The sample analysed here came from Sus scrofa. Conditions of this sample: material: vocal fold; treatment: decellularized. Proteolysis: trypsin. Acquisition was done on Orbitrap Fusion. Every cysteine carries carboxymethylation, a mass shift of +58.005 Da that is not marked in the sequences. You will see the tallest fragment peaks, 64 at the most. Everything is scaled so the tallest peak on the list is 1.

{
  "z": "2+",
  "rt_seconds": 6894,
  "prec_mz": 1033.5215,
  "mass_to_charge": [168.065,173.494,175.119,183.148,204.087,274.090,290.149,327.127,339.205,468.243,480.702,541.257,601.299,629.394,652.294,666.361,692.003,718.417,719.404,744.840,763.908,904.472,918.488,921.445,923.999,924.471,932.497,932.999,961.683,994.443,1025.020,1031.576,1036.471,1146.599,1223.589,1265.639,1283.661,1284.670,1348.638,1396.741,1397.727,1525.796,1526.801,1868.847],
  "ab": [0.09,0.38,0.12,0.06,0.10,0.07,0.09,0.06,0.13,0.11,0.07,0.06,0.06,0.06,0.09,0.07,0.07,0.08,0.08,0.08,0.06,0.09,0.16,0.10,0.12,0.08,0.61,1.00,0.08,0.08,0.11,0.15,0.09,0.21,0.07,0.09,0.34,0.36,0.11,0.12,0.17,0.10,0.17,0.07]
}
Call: SDPIQELHDLAEITTLDR, very strong
Modified residues: none
Chemical formula: C88H144N24O33
Calculated mass: 2065.0328 Da
Precursor error: -2.1 ppm
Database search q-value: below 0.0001
Observed mass: 2065.028 Da
Residues the ladder does not order: S1-D2, P3-Q5, A11-E12, I13-L16
Fragment ions: {"175.119": "y1", "290.149": "y2", "718.417": "y6", "918.488": "y8", "1031.576": "y9", "1146.599": "y10", "1283.661": "y11", "1396.741": "y12", "1525.796": "y13", "932.497": "y16^2+", "541.257": "b5", "1348.638": "b12", "1265.639": "y11-H2O", "652.294": "b6-H2O", "601.299": "b11-H2O^2+", "1025.020": "p-NH3^2+", "339.205": "int. PIQ", "468.243": "int. PIQE", "932.999": "y16^2+ isotope", "1284.670": "y11 isotope", "1526.801": "y13 isotope"}